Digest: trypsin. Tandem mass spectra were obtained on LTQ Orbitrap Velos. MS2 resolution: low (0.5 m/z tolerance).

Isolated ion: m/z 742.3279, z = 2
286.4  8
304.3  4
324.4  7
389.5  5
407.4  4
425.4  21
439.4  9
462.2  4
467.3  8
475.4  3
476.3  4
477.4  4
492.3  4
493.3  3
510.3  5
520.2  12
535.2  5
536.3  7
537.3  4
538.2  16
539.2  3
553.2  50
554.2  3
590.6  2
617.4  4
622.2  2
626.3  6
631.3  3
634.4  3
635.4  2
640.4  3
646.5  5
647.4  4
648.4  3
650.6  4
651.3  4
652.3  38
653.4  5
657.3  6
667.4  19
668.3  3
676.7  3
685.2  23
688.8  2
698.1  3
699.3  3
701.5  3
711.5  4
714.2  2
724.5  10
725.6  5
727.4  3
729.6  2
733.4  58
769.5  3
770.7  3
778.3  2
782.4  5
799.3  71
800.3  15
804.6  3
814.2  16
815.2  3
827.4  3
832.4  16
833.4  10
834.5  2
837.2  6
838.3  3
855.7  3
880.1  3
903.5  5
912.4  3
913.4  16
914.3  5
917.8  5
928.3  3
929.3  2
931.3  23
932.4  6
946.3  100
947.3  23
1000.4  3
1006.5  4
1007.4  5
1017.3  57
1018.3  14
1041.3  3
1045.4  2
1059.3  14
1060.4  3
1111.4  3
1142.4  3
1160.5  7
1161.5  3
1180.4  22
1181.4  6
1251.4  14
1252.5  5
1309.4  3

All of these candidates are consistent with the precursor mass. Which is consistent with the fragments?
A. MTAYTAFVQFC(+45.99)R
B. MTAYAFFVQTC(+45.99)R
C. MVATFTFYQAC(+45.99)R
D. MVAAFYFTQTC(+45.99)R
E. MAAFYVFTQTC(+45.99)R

The peptide is MTAYAFFVQTC(+45.99)R (B).

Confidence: almost certain
Matched peaks:
- y_3, 425.4
- a_5, 510.3
- b_5-18, 520.2
- y_4-18, 535.2
- b_5, 538.2
- b_5 M+1, 539.2
- y_4, 553.2
- y_4 M+1, 554.2
- y_5, 652.3
- y_5 M+1, 653.4
- b_6-18, 667.4
- b_6-18 M+1, 668.3
- b_6, 685.2
- precursor-18^2, 733.4
- y_6, 799.3
- y_6 M+1, 800.3
- b_7-18, 814.2
- b_7-18 M+1, 815.2
- b_7, 832.4
- b_7 M+1, 833.4
- b_8-18, 913.4
- b_8-18 M+1, 914.3
- y_7-18, 928.3
- b_8, 931.3
- b_8 M+1, 932.4
- y_7, 946.3
- y_7 M+1, 947.3
- y_8-17, 1000.4
- y_8, 1017.3
- y_8 M+1, 1018.3
- b_9, 1059.3
- b_9 M+1, 1060.4
- b_10-18, 1142.4
- b_10, 1160.5
- b_10 M+1, 1161.5
- y_9, 1180.4
- y_9 M+1, 1181.4
- y_10, 1251.4
- y_10 M+1, 1252.5
- b_11, 1309.4